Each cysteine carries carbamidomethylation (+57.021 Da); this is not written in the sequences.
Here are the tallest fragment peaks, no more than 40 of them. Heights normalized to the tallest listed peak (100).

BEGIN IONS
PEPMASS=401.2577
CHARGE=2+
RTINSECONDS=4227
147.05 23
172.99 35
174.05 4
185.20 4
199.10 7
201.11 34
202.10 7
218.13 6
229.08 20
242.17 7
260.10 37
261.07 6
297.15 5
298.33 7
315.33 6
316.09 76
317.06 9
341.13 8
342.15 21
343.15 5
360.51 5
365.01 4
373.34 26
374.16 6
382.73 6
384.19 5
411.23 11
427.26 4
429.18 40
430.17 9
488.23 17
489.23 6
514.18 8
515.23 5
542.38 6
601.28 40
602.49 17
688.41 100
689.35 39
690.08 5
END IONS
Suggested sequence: ISLDLLK - confident
Modified residues: none
Molecular formula: C37H68N8O11
Share of listed intensity explained: 64%
Cleavages seen: 6 of 6
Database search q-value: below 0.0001
Protein's organism: Filifactor alocis
Neutral mass: 800.501 Da
Residues whose order the peaks leave open: none
Peak identities: 147.05 y1 +K | 260.10 y2 +L | 373.34 y3 +L | 488.23 y4 +D | 601.28 y5 +L | 688.41 y6 +S | 201.11 b2 +IS | 429.18 b4 +LD | 542.38 b5 +L | 242.17 y2-18 | 297.15 b3-17 | 411.23 b4-18 | 172.99 a2 | 374.16 y3+i | 430.17 b4+i | 489.23 y4+i | 689.35 y6+i

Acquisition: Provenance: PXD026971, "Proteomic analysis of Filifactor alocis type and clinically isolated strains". Source organism: Filifactor alocis. Conditions of this sample: material: cells; medium: fastidious anaerobe agar; time: 3 days; extract: tryptic digest (PreOmics iST). The protease here was trypsin. Tandem mass spectra were obtained on Orbitrap Fusion by means of HCD fragmentation. The fragment scans are low resolution (about ±0.5 m/z).